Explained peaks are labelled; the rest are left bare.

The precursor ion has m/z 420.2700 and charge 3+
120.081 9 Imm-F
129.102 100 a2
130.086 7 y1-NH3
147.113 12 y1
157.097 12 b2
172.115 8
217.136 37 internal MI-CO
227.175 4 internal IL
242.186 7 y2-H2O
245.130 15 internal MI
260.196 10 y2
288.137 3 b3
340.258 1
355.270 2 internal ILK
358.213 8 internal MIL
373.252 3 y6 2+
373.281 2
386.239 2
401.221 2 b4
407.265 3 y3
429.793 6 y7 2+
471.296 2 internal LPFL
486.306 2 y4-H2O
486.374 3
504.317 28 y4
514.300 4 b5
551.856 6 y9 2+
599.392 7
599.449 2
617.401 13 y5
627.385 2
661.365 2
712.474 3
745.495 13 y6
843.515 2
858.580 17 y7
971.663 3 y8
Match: GVMILKLPFLK
Est. probability: 0.99
Mods: none
Elemental formula: C62H107N13O12S
Monoisotopic mass: 1257.7883 Da
Share of listed intensity explained: 90%
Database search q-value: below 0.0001
From protein: Gem-associated protein 5 (GEMIN5, Q8TEQ6)
Residues: 261-271
Order taken from the database: G1-V2

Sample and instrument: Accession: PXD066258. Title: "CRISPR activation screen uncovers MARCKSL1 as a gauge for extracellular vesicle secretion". The sample was sourced from Homo sapiens. Proteins were cut into peptides with trypsin. Ion dissociation was performed by HCD.